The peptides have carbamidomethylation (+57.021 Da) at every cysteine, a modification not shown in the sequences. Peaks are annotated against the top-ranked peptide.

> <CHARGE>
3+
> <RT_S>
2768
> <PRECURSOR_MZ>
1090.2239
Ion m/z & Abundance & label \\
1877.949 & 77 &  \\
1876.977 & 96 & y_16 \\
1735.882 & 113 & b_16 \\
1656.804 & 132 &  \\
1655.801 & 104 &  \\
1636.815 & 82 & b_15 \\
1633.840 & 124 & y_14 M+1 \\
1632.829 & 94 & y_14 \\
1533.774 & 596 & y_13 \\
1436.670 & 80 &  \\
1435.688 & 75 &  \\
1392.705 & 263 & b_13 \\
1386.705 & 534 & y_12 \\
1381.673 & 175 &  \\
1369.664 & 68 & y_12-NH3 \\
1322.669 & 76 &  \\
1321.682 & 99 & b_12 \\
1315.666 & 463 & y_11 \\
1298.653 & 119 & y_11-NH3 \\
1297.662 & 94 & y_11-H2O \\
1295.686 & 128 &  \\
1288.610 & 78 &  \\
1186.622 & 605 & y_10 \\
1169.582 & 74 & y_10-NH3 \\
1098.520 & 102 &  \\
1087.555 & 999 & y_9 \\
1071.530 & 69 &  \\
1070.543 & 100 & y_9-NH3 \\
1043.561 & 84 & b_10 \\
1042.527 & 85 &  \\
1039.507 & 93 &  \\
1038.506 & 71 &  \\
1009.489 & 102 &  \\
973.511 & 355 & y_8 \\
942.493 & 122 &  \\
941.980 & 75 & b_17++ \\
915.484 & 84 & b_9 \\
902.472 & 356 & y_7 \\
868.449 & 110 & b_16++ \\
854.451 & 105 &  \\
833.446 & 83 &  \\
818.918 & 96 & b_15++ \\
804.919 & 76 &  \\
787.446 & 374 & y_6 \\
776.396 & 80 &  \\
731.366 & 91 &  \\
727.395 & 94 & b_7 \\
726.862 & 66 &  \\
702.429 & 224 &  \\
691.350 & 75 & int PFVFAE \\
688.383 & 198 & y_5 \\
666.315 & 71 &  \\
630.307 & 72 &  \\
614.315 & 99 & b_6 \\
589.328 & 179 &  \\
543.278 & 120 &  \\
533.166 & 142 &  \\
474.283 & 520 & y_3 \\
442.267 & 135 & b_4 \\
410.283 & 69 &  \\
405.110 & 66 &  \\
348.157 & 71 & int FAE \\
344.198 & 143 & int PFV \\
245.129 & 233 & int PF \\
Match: AIKEGDLSTKYDAPFVFAEVNADVVDWIR
Conf.: 99%
Modified residues: none
Molecular formula: C150H226N36O46
Error: +1.4 ppm
Intensity explained: 72%
Backbone bonds with an ion: 18 of 28
Organism: Sus scrofa
Precursor neutral mass: 3267.650 Da
Order not shown by the fragments: A1-E4, G5-D6, S8-T9, Y11-D12, P14-F15, V25-D26, W27-R29

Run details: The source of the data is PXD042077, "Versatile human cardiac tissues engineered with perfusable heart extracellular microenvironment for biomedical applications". Biological source: Sus scrofa domesticus. Sample details: material: decellularized heart extracellular matrix hydrogel. The digestion used trypsin. Instrument = Q Exactive HF; fragmentation = HCD.